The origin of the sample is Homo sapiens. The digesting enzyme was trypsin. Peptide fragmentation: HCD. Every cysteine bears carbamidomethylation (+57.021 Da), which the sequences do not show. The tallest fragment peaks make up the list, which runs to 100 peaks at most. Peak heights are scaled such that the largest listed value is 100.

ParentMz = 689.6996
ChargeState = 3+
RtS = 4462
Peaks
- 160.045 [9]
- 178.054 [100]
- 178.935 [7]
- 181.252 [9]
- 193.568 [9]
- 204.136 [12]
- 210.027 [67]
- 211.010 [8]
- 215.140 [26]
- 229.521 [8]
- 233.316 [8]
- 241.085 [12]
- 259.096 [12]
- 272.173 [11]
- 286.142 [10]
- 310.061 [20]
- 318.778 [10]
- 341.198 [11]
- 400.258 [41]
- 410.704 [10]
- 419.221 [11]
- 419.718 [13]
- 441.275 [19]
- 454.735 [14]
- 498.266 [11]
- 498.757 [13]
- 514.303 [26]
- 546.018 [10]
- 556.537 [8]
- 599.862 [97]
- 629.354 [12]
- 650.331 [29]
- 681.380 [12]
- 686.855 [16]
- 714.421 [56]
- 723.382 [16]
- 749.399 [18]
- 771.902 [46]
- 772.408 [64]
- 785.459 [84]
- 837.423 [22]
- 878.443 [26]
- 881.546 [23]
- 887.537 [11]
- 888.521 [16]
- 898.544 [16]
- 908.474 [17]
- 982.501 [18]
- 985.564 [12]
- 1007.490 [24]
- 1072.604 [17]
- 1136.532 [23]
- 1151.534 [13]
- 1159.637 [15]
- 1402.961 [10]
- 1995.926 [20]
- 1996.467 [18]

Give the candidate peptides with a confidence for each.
{"KPQAPSNNASSSLASLNPVGK": "secure"}

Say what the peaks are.
ion	m/z
y2	204.136
y4	400.258
b8-NH3++	410.704
b8++	419.221
b9++	454.735
y5	514.303
y7	714.421
b7	723.382
y8	785.459
b8	837.423
y9	898.544
b9	908.474
y10	985.564
y11	1072.604
b12-H2O	1151.534
y12	1159.637

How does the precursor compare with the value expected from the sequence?
Theory gives m/z 689.6992; the error is then +0.6 ppm.

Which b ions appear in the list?
b7, b8 and b9.

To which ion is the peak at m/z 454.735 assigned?
It is b9++ at m/z 454.735: the first 9 residues (KPQAPSNNA), charge 2+.

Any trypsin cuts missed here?
None present.